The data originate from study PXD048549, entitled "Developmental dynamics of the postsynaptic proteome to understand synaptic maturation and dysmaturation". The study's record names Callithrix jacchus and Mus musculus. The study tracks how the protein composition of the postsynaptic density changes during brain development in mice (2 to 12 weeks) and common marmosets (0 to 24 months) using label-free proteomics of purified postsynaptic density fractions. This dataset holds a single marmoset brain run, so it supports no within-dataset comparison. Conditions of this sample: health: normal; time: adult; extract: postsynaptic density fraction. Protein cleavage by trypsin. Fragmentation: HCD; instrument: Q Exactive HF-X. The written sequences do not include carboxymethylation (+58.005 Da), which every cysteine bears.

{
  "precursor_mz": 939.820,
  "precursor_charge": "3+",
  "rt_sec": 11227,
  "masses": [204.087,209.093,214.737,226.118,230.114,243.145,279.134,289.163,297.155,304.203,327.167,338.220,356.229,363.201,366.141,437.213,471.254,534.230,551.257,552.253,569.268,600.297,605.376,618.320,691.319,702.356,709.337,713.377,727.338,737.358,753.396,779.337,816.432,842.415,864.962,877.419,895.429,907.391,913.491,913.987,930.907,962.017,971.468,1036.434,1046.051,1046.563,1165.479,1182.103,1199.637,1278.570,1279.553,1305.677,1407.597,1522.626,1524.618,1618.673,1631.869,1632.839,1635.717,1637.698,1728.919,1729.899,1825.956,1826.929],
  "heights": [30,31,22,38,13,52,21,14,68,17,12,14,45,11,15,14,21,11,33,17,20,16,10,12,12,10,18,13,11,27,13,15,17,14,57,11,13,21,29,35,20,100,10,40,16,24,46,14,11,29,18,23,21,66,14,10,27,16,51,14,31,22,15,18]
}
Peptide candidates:
- SAPAQGGSAPAPPPPPTHTVQHEGFLLR, probability 90%
PTMs: none | Bonds covered: 10 of 27
What each peak is: 962.02: y17^2+ | 297.16: int. PAQ | 864.96: y15^2+ | 913.99: y16^2+ M+1 | 551.26: b7-H2O | 1728.92: y15 | 913.49: y16^2+ | 1631.87: y14 | 569.27: b7 | 709.34: b9-H2O | 816.43: y14^2+ | 1046.05: y19^2+ | 1825.96: y16 | 437.21: b5-H2O | 1182.10: y23^2+ | 895.43: b11 | 327.17: b4 | 727.34: b9 | 877.42: b11-H2O | 1199.64: y10 | 363.20: int. PAPP | 605.38: y5